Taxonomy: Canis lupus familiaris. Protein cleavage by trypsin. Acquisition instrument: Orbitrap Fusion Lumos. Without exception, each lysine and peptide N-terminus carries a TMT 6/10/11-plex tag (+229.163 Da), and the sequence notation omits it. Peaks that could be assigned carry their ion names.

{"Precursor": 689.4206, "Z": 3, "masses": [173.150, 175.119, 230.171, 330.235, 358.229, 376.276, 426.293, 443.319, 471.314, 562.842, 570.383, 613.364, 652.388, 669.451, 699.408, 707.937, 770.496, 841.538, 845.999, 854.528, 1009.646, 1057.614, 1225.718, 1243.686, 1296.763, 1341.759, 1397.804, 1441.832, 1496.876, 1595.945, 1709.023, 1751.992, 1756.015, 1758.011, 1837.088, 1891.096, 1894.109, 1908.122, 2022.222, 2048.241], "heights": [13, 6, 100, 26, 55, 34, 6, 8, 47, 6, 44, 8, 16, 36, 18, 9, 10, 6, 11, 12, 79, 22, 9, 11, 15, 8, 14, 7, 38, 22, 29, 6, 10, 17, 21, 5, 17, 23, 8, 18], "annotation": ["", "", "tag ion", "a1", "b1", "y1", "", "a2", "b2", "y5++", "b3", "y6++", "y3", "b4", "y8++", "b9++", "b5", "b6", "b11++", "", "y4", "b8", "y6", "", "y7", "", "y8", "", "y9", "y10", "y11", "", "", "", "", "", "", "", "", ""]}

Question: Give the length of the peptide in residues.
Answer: 12 residues long.

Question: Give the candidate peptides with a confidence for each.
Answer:
- QLVVTATDKFEK (high, 99%)

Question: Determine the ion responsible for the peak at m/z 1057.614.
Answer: m/z 1057.614 represents b8, namely the first 8 residues (QLVVTATD), charge 1+.